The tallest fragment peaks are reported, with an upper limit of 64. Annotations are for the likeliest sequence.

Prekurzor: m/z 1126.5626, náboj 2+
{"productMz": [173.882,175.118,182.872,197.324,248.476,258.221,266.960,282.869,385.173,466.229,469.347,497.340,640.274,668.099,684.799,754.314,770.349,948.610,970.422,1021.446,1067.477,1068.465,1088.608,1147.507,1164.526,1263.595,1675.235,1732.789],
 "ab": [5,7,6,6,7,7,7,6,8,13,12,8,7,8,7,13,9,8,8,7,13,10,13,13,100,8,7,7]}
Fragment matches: 1164.53 -> y10, 1088.61 -> b10, 466.23 -> PPAEA internal, 1147.51 -> y10-NH3, 1067.48 -> y9, 469.35 -> a5, 770.35 -> y6, 497.34 -> b5, 1263.60 -> y11, 970.42 -> y8, 640.27 -> PPAEAC(pam) internal
Proposed sequence: KIAALTNNYVPPAEAC(pam)NTYK - 0.35
Measured neutral mass: 2251.111 Da

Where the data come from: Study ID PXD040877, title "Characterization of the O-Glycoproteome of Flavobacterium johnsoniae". The sample comes from Flavobacterium johnsoniae UW101. Sample details: strain: UW101; material: soluble fraction; extract: SDS-PAGE gel bands, trypsin digest. The enzyme used for digestion was trypsin. Analysis was carried out on Orbitrap Fusion Lumos.